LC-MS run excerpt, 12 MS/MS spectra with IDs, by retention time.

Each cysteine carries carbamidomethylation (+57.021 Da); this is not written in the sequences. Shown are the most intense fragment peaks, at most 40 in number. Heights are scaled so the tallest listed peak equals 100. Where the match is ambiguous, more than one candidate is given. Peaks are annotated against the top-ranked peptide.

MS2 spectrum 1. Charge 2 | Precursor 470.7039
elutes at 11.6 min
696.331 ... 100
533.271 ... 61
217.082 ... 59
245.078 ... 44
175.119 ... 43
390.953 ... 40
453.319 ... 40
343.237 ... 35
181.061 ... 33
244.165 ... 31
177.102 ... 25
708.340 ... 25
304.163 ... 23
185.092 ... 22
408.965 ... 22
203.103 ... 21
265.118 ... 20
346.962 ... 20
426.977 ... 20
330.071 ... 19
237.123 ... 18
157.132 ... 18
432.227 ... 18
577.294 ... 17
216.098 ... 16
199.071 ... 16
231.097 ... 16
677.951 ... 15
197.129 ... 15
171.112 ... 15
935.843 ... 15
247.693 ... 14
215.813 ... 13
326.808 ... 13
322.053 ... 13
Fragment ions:
175.12 y1 +R
304.16 y2 +E
432.23 y3 +Q
533.27 y4 +T
696.33 y5 +Y
245.08 b2 +DE
217.08 a2
Peptide candidates:
1. DEYTQER: 0.99

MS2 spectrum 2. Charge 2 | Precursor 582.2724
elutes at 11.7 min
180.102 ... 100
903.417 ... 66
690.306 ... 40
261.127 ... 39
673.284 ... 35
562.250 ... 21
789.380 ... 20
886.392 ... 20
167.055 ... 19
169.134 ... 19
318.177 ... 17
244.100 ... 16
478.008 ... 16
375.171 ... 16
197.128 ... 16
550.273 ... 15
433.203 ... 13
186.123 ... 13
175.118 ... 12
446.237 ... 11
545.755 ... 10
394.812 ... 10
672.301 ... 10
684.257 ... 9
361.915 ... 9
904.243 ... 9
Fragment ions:
318.18 y3 +NGK
433.20 y4 +D
562.25 y5 +E
690.31 y6 +Q
789.38 y7 +V
903.42 y8 +N
261.13 b2 +LM(+15.99)
375.17 b3 +N
186.12 y2-H2O
672.30 y6-H2O
673.28 y6-NH3
886.39 y8-NH3
197.13 b2-CH4SO
550.27 p-CH4SO++
Peptide candidates:
1. LM(+15.99)NVQEDNGK: 0.99

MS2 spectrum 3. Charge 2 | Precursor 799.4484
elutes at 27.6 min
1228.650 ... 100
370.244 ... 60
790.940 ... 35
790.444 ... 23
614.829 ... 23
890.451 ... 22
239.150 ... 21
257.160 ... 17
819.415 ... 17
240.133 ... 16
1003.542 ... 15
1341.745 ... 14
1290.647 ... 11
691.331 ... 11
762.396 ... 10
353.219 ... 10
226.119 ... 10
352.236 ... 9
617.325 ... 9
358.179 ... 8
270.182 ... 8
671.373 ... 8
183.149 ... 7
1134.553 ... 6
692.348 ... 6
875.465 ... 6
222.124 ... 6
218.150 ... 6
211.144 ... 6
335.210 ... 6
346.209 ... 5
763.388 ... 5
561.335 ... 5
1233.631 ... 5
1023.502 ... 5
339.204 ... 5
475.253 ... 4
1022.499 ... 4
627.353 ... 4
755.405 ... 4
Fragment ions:
218.15 y2 +AK
346.21 y4 +GA
475.25 y5 +E
762.40 y8 +SSI
819.42 y9 +G
890.45 y10 +A
1003.54 y11 +L
1228.65 y13 +PQ
614.83 y13++
1341.75 y14 +L
671.37 y14++
257.16 b2 +QK
370.24 b3 +L
239.15 b2-H2O
240.13 b2-NH3
352.24 b3-H2O
353.22 b3-NH3
790.44 p-H2O++
790.94 p-NH3++
183.15 int LP-CO
211.14 int LP
226.12 int PQ
339.20 int LPQ
Peptide candidates:
1. QKLPQLAGSSIEGAAK: 0.99

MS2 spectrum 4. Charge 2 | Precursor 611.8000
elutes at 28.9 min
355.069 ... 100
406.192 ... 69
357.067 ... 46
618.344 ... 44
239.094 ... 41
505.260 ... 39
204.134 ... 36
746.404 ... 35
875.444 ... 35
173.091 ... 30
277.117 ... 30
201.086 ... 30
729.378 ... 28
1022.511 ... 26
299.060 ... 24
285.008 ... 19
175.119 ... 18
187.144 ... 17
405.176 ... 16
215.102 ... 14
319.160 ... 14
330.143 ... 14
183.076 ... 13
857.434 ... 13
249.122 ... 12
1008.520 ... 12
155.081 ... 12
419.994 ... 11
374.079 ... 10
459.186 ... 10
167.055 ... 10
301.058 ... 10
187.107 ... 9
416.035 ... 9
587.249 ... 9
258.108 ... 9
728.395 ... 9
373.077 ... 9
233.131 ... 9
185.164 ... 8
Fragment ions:
204.13 y2 +GK
319.16 y3 +D
406.19 y4 +S
505.26 y5 +V
618.34 y6 +L
746.40 y7 +Q
875.44 y8 +E
1022.51 y9 +F
201.09 b2 +EA
187.11 y2-NH3
728.40 y7-H2O
729.38 y7-NH3
857.43 y8-H2O
183.08 b2-H2O
330.14 b3-H2O
459.19 b4-H2O
587.25 b5-H2O
173.09 a2
249.12 int FE-CO
258.11 int EQ
277.12 int FE
405.18 int FEQ
Peptide candidates:
1. EAFEQLVSDGK: 0.99

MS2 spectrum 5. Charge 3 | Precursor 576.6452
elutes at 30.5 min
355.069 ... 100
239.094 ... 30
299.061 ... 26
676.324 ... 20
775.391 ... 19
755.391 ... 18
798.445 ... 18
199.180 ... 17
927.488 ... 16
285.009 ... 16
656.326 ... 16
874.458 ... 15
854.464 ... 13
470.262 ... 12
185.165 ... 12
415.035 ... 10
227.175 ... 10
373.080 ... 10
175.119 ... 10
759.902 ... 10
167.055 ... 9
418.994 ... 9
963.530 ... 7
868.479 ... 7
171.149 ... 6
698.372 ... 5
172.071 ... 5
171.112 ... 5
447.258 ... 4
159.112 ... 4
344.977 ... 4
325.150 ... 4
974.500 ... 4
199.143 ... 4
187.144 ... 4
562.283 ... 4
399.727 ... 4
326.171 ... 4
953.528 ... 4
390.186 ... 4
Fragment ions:
447.26 y5
562.28 y6 +D
676.32 y7 +N
775.39 y8 +V
874.46 y9 +V
656.33 b6
755.39 b7 +V
854.46 b8 +V
953.53 b9 +V
326.17 int PLD
Peptide candidates:
1. KDSPLDVVVVNDSGGVK: 0.90

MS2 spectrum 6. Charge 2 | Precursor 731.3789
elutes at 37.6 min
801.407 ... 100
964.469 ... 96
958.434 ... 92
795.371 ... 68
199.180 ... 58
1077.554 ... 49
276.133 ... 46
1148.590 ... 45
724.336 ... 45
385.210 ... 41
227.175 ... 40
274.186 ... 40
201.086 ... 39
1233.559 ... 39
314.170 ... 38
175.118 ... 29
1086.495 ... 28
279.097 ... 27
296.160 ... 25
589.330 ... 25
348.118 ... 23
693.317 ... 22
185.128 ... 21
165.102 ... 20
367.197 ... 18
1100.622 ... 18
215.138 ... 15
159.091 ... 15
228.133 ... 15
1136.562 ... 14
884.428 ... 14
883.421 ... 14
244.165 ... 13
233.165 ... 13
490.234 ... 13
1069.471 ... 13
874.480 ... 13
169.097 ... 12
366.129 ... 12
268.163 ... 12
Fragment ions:
175.12 y1 +R
274.19 y2 +V
589.33 y5 +LSD
801.41 y7 +PD
964.47 y8 +Y
1077.55 y9 +I
1148.59 y10 +A
201.09 b2 +EA
314.17 b3 +I
385.21 b4 +A
296.16 b3-H2O
367.20 b4-H2O
185.13 int AI
Peptide candidates:
1. EAIAIYPDLSDVR: 0.90
Probable second peptide in the scan: LIFQYASFNNSR [z=2] - b2 227.18, y4 490.23, y6 724.34, y7 795.37, y8 958.43, y9 1086.50, y10 1233.56

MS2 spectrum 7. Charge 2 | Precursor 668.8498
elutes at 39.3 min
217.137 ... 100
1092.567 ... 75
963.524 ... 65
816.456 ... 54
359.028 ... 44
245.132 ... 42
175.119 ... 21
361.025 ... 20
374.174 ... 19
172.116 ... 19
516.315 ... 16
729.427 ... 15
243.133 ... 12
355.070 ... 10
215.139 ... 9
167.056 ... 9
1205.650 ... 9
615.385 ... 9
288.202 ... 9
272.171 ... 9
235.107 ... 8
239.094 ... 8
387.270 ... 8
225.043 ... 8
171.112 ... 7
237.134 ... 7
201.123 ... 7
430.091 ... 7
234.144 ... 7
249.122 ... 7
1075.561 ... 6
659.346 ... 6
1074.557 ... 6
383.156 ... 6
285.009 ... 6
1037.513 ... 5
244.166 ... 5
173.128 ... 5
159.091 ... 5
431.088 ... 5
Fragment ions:
175.12 y1 +R
288.20 y2 +L
387.27 y3 +V
516.32 y4 +E
615.39 y5 +V
729.43 y6 +N
816.46 y7 +S
963.52 y8 +F
1092.57 y9 +E
1205.65 y10 +L
245.13 b2 +ML
374.17 b3 +E
1074.56 y9-H2O
217.14 a2
215.14 int LE-CO
235.11 int FS
243.13 int LE
1075.56 y9-H2O isotope
Peptide candidates:
1. MLEFSNVEVLR: 0.99

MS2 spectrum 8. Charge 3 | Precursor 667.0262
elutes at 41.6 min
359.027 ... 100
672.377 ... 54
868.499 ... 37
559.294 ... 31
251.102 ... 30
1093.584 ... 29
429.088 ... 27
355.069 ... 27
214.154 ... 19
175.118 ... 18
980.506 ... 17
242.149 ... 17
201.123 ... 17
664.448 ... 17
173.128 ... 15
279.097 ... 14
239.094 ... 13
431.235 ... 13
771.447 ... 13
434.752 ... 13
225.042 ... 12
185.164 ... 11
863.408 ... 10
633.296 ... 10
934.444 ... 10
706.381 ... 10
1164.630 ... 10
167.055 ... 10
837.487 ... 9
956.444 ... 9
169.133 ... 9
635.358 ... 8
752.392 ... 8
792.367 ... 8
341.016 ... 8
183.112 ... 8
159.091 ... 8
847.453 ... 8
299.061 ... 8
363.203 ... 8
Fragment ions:
175.12 y1 +R
431.24 y3 +QQ
559.29 y4 +Q
672.38 y5 +I
771.45 y6 +V
868.50 y7 +P
434.75 y7++
201.12 b2 +VT
183.11 b2-H2O
173.13 a2
Peptide candidates:
1. VTAELLFGADNPVIQQQR: 0.90

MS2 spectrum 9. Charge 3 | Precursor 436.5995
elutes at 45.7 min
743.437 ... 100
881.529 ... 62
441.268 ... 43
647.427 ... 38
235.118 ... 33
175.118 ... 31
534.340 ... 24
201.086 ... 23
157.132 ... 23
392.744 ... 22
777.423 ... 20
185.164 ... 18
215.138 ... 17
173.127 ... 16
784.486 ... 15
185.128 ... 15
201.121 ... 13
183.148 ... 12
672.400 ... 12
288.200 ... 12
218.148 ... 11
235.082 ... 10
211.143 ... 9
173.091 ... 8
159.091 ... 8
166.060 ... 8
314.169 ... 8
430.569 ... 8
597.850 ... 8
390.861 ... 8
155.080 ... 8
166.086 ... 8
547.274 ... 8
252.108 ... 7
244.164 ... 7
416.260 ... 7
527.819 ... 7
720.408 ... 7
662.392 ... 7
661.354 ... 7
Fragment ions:
175.12 y1 +R
288.20 y2 +L
534.34 y4 +FV
647.43 y5 +L
784.49 y6 +H
392.74 y6++
881.53 y7 +P
441.27 y7++
597.85 y10++ +AEI
185.13 b2 +LA
314.17 b3 +E
661.35 b6 +IPH
157.13 a2
173.09 int AE-CO
183.15 int IP-CO
201.09 int AE
211.14 int IP
235.12 int PH
Peptide candidates:
1. LAEIPHLFVLR: 0.99

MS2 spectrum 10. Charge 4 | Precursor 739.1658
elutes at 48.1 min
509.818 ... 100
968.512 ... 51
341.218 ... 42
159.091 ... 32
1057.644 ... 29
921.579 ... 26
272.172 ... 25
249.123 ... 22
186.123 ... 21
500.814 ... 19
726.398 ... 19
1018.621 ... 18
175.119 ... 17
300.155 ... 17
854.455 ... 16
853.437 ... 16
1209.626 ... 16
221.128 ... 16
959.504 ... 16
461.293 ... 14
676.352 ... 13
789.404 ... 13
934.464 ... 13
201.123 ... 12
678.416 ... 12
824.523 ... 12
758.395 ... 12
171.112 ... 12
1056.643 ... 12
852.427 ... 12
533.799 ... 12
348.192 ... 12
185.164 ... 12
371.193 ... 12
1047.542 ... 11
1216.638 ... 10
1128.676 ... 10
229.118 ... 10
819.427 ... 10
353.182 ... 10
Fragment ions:
341.22 y3 +PPK
171.11 y3++
824.52 y7
921.58 y8 +P
461.29 y8++
1018.62 y9 +P
509.82 y9++
300.16 b3 +EGI
371.19 b4 +A
676.35 b12++
854.46 b16++
968.51 b18++ +LD
500.81 y9-H2O++
353.18 b4-H2O
789.40 b15-NH3++
959.50 b18-H2O++
201.12 int VE-CO
229.12 int VE
678.42 int PPELIK
Peptide candidates:
1. EGIAVEKPIYNHVSGLLDPPELIKPPK: 0.90

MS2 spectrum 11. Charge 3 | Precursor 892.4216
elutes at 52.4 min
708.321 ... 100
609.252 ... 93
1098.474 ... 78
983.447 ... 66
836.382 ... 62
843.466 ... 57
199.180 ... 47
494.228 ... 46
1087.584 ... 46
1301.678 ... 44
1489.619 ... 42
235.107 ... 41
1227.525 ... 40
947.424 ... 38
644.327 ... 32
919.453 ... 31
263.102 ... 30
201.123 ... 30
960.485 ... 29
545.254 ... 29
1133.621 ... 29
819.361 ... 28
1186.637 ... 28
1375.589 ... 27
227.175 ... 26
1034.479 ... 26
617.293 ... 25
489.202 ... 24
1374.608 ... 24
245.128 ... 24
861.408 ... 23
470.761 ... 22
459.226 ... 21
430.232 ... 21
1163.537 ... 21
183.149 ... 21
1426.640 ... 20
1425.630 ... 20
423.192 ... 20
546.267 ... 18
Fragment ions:
423.19 y3 +M(+15.99)EK
494.23 y4 +A
609.25 y5 +D
708.32 y6 +V
836.38 y7 +Q
983.45 y8 +F
1098.47 y9 +D
1227.53 y10 +E
1374.61 y11 +F
1489.62 y12 +D
227.18 b2 +LL
843.47 b7
470.76 b8++ +P
1087.58 b9 +F
1186.64 b10 +V
1301.68 b11 +D
430.23 y4-CH4SO
545.25 y5-CH4SO
644.33 y6-CH4SO
819.36 y7-NH3
919.45 y8-CH4SO
1034.48 y9-CH4SO
199.18 a2
235.11 int FD-CO
245.13 int PF
263.10 int FD
459.23 int PFVD
Peptide candidates:
1. LLKPFDEPFVDFEDFQVDAM(+15.99)EK: 0.99

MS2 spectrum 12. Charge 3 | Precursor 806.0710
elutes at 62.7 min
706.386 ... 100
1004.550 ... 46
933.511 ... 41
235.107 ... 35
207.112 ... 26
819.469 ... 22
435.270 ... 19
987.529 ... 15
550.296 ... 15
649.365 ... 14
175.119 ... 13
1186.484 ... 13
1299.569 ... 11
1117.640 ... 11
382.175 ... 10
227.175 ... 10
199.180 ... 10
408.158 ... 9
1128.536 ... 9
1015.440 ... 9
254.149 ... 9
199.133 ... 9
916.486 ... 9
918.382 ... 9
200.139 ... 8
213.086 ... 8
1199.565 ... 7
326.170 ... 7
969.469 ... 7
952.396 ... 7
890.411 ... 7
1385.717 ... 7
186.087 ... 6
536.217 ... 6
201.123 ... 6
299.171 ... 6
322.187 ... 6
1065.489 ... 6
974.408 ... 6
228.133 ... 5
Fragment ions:
175.12 y1 +R
322.19 y2 +F
435.27 y3 +I
550.30 y4 +D
649.37 y5 +V
706.39 y6 +G
819.47 y7 +L
933.51 y8 +N
1004.55 y9 +A
1117.64 y10 +L
235.11 b2 +SF
382.18 b3 +F
974.41 b8
1186.48 b10 +PD
1299.57 b11 +L
916.49 y8-NH3
987.53 y9-NH3
207.11 a2
186.09 int QG
199.18 int LL-CO
200.14 int NL-CO
213.09 int PD
227.18 int LL
228.13 int NL
299.17 int LAN
326.17 int PDL
408.16 int PYM(+15.99)
536.22 int PYM(+15.99)Q
Peptide candidates:
1. SFFPYM(+15.99)QGPDLLANLGVDIFR: 0.99

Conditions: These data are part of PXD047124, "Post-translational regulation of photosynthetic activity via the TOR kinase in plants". The sample originates from Nicotiana benthamiana. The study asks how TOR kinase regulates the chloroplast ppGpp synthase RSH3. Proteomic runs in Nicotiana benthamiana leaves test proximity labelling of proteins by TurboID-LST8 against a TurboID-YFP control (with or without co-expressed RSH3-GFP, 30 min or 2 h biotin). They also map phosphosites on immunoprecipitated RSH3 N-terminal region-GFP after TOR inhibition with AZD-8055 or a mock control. Agroinfiltrated leaves; biotin-labelled proteins enriched on streptavidin beads, or GFP-fusions immunoprecipitated with anti-GFP nanobody beads; on-bead or S-trap trypsin digestion; C18 nanoLC, Q Exactive Plus positive mode, top-10 DDA. The sample: material: leaf; treatment: biotin labelling; time: 30 min; extract: streptavidin enrichment of biotinylated proteins. Proteins were proteolysed with trypsin. Fragmentation method: HCD.